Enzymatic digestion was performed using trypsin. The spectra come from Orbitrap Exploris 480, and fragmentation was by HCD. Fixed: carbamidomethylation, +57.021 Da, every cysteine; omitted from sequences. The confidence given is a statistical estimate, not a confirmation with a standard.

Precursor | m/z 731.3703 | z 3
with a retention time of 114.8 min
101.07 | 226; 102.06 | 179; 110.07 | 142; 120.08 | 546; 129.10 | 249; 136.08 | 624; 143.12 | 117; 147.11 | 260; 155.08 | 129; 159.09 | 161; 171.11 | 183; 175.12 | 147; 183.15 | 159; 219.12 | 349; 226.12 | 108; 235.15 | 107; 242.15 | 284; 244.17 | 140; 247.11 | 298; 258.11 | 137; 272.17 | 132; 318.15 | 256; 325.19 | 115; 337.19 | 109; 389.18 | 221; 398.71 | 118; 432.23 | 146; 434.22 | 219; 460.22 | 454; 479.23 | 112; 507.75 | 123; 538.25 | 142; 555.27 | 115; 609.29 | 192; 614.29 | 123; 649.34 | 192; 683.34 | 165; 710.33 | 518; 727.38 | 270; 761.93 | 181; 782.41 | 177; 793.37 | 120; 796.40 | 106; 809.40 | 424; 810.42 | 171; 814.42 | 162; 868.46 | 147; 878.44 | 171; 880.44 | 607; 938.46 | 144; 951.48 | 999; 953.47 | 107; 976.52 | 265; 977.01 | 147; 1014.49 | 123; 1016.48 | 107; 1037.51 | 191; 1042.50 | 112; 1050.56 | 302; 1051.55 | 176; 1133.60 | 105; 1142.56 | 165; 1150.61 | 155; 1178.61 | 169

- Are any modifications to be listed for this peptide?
  Yes, as follows: oxidation on M1.

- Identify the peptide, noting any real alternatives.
  1) M[Oxidation]VAAAPGLSAEQVAAVTADFEK, near certain, 99%

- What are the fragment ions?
  imm. Q 101.07, imm. E 102.06, imm. F 120.08, y1-H2O 129.10, internal VA-CO 143.12, y1 147.11, internal PG 155.08, internal VA 171.11, a2 219.12, internal APG 226.12, internal VAA 242.15, b2 247.11, internal EQ 258.11, b3 318.15, b4-CH4SO 325.19, b4 389.18, b5 460.22, y4 538.25, y5 609.29, b7 614.29, y20³⁺ 649.34, y6 710.33, b8 727.38, b9-H2O 796.40, y7 809.40, b9 814.42, y8 880.44, y9 951.48, b11 1014.49, y10 1050.56, b12 1142.56, y11 1178.61